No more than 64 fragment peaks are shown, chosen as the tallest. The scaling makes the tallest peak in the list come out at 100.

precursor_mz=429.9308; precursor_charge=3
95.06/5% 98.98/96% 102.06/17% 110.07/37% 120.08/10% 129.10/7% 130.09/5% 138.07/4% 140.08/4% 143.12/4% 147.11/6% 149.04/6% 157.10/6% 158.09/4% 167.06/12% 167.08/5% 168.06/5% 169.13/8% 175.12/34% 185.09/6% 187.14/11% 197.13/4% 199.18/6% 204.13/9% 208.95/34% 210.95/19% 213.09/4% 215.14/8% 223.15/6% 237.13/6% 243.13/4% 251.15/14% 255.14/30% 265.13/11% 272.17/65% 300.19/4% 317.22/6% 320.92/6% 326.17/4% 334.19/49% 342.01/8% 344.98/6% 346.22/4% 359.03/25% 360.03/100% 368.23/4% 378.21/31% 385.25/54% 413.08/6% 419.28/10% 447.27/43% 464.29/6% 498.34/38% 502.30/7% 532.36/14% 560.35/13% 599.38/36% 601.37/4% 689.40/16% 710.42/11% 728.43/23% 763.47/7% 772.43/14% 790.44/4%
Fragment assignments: 102.06 immonium E, 110.07 immonium H, 158.09 y1-NH3, 169.13 a2, 175.12 y1, 187.14 int(TL-CO), 197.13 b2, 215.14 int(TL), 223.15 int(HL-CO), 237.13 int(VH), 243.13 int(LE), 251.15 int(HL), 255.14 y2-NH3, 272.17 y2, 334.19 b3, 368.23 y3-NH3, 385.25 y3, 419.28 a4, 447.27 b4, 498.34 y4, 532.36 a5, 560.35 b5, 599.38 y5, 689.40 b6, 710.42 y6-H2O, 728.43 y6, 772.43 b7-H2O, 790.44 b7
Candidates:
* PVHLLETLLPR | confident, 99%
Modified residues: none | Molecular formula: C60H102N16O15 | Theoretical neutral mass: 1286.7711 Da | Error: -0.4 ppm | Explained intensity: 54% | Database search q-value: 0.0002 | Measured neutral mass: 1286.771 Da | Specificity: one end was not made by the enzyme

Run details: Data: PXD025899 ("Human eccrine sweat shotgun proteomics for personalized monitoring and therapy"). Organism(s): Homo sapiens. Conditions of this sample: material: eccrine sweat; clinical group: healthy. Proteins were subjected to digestion with trypsin. Which instrument? Q Exactive Plus. Fragment m/z values are singly charged equivalents where a charge could be assigned, and as recorded otherwise.